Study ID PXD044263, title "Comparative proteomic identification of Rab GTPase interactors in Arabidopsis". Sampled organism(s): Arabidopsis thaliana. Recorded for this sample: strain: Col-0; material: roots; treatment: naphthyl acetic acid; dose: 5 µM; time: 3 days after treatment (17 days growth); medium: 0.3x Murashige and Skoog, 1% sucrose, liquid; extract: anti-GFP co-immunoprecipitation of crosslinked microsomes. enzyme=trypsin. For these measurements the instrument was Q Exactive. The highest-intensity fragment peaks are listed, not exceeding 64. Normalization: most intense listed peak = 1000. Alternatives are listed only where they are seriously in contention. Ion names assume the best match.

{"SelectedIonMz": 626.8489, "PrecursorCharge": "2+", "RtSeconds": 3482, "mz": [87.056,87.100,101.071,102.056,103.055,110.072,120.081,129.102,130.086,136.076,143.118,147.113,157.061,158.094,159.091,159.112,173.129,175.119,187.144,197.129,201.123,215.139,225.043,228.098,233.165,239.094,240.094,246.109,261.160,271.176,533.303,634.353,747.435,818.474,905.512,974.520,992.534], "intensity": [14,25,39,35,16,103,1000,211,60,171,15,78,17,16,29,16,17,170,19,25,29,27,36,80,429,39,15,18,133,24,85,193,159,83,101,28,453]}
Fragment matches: 120.081 F immonium; 992.534 y(10)+; 233.165 a(2)+; 634.353 y(6)+; 175.119 y(1)+; 747.435 y(7)+; 261.160 b(2)+; 905.512 y(9)+; 533.303 y(5)+; 818.474 y(8)+; 228.098 internal SSA-H2O; 201.123 internal LS; 974.520 y(10)-H2O+; 215.139 internal LT; 197.129 internal LT-H2O; 271.176 y(2)-NH3+; 187.144 internal LT-CO; 246.109 internal SSA; 173.129 internal LS-CO; 158.094 y(1)-NH3+
Likeliest peptide: FLSSALTSSALR
Estimated confidence: firm
Matched intensity: 77%; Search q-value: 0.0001; Order not fixed by the main ion series: F1-L2, S8-L11